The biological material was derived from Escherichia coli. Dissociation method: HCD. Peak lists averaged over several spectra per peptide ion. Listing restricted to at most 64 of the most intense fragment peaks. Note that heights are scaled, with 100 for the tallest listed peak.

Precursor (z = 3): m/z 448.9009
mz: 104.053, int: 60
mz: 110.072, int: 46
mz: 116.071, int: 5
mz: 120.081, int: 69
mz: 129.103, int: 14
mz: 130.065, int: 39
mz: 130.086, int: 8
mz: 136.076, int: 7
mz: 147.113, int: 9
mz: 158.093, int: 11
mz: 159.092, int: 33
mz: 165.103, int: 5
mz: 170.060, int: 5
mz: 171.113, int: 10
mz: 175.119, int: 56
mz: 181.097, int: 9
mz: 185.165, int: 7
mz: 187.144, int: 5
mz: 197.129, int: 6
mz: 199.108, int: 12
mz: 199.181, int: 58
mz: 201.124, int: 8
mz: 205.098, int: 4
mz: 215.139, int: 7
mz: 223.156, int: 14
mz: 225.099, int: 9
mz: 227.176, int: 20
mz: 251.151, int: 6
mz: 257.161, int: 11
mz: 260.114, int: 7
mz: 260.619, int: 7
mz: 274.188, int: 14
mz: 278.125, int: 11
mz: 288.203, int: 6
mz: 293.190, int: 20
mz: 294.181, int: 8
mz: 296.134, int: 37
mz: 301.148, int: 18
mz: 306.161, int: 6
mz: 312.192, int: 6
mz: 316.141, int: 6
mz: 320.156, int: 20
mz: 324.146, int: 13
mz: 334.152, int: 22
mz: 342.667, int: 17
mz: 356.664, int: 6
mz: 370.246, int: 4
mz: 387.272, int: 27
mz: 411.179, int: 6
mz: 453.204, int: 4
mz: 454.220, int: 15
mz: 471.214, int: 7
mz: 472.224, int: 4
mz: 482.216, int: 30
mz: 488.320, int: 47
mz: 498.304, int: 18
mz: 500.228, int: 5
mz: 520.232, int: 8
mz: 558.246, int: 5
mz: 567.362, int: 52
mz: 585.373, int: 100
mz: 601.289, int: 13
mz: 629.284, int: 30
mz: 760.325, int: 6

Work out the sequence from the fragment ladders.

A precursor at m/z 448.9009 with charge 3+ means a neutral mass of 1343.681 Da.

y series, read from the C-terminus, starting from water plus a proton (19.018):
y1 175.119: +156.101 = R
y2 274.188: +99.069 = V
y3 387.272: +113.084 = L/I
y4 488.320: +101.048 = T
y5 585.373: +97.053 = P
MH+ - last y ion: 759.32 = a gap, not read here

b series, read from the N-terminus, starting from a proton (1.007):
b? 296.134: +295.127 = a gap, not read here
b? 482.216: +186.082 = W
b? 629.284: +147.068 = F
b? 760.325: +131.041 = M

So far the sequence reads [295.127 Da]WFMPTLVR, with masses in place of the unread parts. I and L are not distinguished.

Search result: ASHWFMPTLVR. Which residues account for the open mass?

The gap of 295.127 is ASH, calculated 295.128.
The peptide's calculated mass is 1343.681 Da.

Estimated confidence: 99%
Ions assigned: M immonium (104.053); H immonium (110.072); F immonium (120.081); y1-NH3 (158.093); W immonium (159.092); internal PT-CO (171.113); y1 (175.119); internal PT-H2O (181.097); internal TL-CO (187.144); internal TL-H2O (197.129); internal PT (199.108); internal TL (215.139); internal SH (225.099); y2-NH3 (257.161); y2 (274.188); b3-H2O (278.125); y5++ (293.190); internal PTL-H2O (294.181); b3 (296.134); internal WF-CO (306.161); internal PTL (312.192); internal HW (324.146); internal WF (334.152); y3-NH3 (370.246); y3 (387.272); internal SHW (411.179); a4 (454.220); internal HWF (471.214); internal HWF isotope (472.224); b4 (482.216); y4 (488.320); internal SHWF (558.246); y5-H2O (567.362); y5 (585.373); a5 (601.289); b5 (629.284); b6 (760.325)